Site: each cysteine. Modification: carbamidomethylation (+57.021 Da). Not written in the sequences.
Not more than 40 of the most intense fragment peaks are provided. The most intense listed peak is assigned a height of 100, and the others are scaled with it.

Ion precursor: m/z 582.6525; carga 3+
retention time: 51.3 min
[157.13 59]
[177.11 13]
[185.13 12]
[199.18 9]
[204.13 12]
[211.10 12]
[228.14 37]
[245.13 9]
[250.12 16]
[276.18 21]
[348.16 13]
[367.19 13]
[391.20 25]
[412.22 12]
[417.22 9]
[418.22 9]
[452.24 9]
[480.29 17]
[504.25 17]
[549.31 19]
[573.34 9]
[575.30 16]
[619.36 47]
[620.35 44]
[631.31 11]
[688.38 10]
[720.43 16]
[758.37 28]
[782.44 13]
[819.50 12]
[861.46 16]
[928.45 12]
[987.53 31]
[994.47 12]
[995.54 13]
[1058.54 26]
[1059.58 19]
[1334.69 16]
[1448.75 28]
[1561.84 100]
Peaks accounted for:
| m/z | ion |
|---|---|
| 157.13 | a_2 |
| 185.13 | b_2 |
| 204.13 | y_2 |
| 367.19 | y_3 |
| 391.20 | int. LNY |
| 480.29 | y_4 |
| 575.30 | b_5 |
| 688.38 | b_6 |
| 758.37 | y_6 |
| 987.53 | y_8 |
| 1058.54 | y_9 |
| 1334.69 | y_11 |
| 1448.75 | y_12 |
| 1561.84 | y_13 |
Rank 1: AILNYIATKYDLYGK - secure
Modifications: none
Cleavages seen: 10 of 14
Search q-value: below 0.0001

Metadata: Digestion enzyme: trypsin.